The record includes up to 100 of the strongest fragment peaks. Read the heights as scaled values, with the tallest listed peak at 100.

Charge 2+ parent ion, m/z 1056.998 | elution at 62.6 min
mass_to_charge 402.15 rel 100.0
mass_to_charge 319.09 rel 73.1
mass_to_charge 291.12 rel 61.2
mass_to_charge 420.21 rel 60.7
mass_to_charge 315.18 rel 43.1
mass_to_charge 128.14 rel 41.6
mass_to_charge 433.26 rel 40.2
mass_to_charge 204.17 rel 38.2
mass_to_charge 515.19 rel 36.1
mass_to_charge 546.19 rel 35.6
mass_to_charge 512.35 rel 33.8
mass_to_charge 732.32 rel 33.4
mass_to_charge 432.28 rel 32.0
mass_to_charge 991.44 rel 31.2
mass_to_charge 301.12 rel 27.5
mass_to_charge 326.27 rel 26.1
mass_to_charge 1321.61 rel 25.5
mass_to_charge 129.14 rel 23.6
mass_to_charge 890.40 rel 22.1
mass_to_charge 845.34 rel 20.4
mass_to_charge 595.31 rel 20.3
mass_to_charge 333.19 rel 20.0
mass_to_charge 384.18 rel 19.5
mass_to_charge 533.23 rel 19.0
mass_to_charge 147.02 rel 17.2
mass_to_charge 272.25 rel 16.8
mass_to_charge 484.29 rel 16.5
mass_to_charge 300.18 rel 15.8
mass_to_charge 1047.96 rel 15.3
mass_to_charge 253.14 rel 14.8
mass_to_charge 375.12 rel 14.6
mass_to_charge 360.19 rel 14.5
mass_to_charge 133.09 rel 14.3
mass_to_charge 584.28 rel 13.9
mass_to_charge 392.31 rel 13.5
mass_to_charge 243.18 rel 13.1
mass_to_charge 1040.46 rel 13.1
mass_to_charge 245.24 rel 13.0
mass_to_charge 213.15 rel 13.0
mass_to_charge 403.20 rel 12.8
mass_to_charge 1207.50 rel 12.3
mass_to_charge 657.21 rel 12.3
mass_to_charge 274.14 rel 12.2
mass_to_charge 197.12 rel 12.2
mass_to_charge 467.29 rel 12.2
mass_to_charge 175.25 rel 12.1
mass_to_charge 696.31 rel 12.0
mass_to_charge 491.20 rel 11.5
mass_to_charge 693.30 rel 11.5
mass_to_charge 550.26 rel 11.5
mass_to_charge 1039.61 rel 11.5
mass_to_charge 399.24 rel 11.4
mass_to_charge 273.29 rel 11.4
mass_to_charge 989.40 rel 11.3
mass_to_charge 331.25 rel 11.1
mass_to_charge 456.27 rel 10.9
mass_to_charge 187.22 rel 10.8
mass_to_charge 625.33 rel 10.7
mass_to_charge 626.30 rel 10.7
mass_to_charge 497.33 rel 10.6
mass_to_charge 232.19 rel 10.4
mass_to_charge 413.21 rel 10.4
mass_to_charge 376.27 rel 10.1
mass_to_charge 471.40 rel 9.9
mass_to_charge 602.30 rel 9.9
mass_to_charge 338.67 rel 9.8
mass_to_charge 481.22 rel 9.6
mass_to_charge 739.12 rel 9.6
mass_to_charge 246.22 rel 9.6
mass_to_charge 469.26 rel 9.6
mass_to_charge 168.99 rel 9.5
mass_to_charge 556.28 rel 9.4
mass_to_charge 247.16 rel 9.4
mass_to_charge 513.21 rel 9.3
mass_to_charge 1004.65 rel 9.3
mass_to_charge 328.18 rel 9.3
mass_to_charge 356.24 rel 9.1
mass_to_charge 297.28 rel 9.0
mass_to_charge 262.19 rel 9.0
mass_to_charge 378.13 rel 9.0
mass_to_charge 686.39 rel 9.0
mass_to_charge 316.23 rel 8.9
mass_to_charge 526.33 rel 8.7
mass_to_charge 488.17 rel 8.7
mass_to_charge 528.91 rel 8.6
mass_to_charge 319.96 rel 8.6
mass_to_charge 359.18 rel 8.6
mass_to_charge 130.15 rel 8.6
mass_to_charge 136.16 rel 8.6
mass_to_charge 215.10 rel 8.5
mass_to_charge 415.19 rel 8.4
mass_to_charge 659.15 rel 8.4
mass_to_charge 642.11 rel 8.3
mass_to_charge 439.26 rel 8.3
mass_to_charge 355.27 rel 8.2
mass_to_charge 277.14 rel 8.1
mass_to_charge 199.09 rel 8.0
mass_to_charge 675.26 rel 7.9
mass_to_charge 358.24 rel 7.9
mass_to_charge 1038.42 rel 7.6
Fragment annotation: 147.02 (y1 +K), 204.17 (y2 +G), 333.19 (y3 +E), 432.28 (y4 +V), 595.31 (y5 +Y), 696.31 (y6 +T), 890.40 (y8 +GH), 991.44 (y9 +T), 1207.50 (y11 +SE), 1321.61 (y12 +N), 319.09 (b2 +(ac)-LY), 420.21 (b3 +T), 533.23 (b4 +L), 693.30 (b5 +C(cam)), 315.18 (y3-H2O), 415.19 (y4-NH3), 301.12 (b2-H2O), 402.15 (b3-H2O), 515.19 (b4-H2O), 675.26 (b5-H2O), 128.14 (a1), 291.12 (a2), 392.31 (a3), 1047.96 (p-H2O++), 136.16 (imm. Y), 403.20 (b3-H2O isotope)
Possible identities:
1. (ac)-LYTLC(cam)VNSETGHTYVEGK: fairly confident, 90%
Theoretical neutral mass: 2111.9834 Da
Share of listed intensity explained: 45%
Bonds covered: 14 of 17
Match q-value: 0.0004
Organism: Salmonella phage
Observed mass: 2111.981 Da
Stretches of unproven order: L1-Y2, S8-E9, G11-H12

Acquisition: Derived from Salmonella phage SPN3US. Experimental condition: material: cells; medium: M9CA medium with glucose. Proteins were cut into peptides with trypsin. Mass spectrometer: Orbitrap Fusion Lumos. Fragment tolerance: 0.5 m/z.